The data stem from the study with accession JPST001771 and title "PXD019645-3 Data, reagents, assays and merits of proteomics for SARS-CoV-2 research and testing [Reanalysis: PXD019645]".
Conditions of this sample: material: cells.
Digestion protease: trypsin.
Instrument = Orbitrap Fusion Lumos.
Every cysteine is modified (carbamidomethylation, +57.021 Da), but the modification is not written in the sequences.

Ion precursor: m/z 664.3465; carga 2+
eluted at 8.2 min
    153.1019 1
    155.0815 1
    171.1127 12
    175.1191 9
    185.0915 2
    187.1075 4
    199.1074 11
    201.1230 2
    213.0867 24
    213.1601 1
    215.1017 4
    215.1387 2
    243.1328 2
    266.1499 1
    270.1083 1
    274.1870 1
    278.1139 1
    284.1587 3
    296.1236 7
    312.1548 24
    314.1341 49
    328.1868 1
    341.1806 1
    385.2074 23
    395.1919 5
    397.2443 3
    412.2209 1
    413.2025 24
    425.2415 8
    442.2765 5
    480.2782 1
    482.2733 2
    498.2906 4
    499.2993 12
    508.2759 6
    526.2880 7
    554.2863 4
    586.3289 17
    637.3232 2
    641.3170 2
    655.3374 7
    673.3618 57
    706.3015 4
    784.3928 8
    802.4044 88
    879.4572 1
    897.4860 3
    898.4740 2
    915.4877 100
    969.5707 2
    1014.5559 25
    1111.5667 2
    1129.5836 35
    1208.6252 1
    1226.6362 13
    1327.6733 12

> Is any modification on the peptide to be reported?
No modifications to list.

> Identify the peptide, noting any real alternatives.
TPDVLESSGPAVR (confidence 99%)

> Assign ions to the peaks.
175.1191  y1
274.1870  y2
442.2765  y4
499.2993  y5
586.3289  y6
673.3618  y7
802.4044  y8
915.4877  y9
1014.5559  y10
1129.5836  y11
1226.6362  y12
199.1074  b2
314.1341  b3
413.2025  b4
526.2880  b5
482.2733  y5-NH3
784.3928  y8-H2O
897.4860  y9-H2O
1111.5667  y11-H2O
1208.6252  y12-H2O
296.1236  b3-H2O
395.1919  b4-H2O
508.2759  b5-H2O
637.3232  b6-H2O
171.1127  a2
385.2074  a4
498.2906  a5
155.0815  internal GP
185.0915  internal PD-CO
187.1075  internal DV-CO
213.0867  internal PD
213.1601  internal VL
215.1017  internal DV
215.1387  internal LE-CO
243.1328  internal LE
312.1548  internal PDV
328.1868  internal DVL
425.2415  internal PDVL
641.3170  internal PDVLES

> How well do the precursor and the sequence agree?
Calculated m/z 664.3462 implies an error of +0.4 ppm.

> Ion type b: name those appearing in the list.
b2, b3, b4 and b5.